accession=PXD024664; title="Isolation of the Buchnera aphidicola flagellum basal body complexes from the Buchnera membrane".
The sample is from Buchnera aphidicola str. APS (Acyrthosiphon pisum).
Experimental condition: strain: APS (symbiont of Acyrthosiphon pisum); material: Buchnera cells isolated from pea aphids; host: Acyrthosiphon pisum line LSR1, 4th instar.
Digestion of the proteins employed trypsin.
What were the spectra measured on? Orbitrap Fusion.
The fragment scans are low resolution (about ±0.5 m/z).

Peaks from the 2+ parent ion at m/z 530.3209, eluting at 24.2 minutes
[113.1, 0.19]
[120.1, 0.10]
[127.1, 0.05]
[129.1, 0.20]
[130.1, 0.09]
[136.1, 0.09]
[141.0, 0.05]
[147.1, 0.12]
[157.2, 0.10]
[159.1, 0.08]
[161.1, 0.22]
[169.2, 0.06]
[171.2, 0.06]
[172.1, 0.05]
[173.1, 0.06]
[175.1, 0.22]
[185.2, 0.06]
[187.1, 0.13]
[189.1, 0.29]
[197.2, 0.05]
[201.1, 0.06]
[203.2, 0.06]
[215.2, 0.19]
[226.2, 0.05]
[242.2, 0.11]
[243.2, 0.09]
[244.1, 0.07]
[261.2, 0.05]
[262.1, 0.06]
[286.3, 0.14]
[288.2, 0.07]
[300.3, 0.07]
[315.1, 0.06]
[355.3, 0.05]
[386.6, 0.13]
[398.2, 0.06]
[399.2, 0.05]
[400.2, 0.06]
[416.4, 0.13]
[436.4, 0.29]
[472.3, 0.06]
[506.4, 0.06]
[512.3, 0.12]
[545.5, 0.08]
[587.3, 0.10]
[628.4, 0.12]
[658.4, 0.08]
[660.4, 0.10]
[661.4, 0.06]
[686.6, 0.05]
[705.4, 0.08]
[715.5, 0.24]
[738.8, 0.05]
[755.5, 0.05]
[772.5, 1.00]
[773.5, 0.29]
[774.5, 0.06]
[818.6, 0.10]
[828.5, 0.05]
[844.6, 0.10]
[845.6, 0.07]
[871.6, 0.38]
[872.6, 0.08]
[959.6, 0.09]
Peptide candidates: {"GMVGSVLLKR": "99%"}
Chemical formula: C46H86N14O12S; Calculated mass: 1058.6270 Da; Matched intensity: 50%; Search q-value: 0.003; Observed mass: 1058.627 Da; Residues the ladder does not order: G1-M2, V6-L7, L8-K9
Annotation: 157.2: y1-H2O | 161.1: a2 | 171.2: b2-H2O | 175.1: y1 | 189.1: b2 | 286.3: y2-NH3 | 288.2: b3 | 416.4: y3 | 436.4: y8^2+ | 512.3: y4-NH3 | 628.4: y5 | 715.5: y6 | 755.5: y7-NH3 | 772.5: y7 | 773.5: y7 M+1 | 871.6: y8 | 872.6: y8 M+1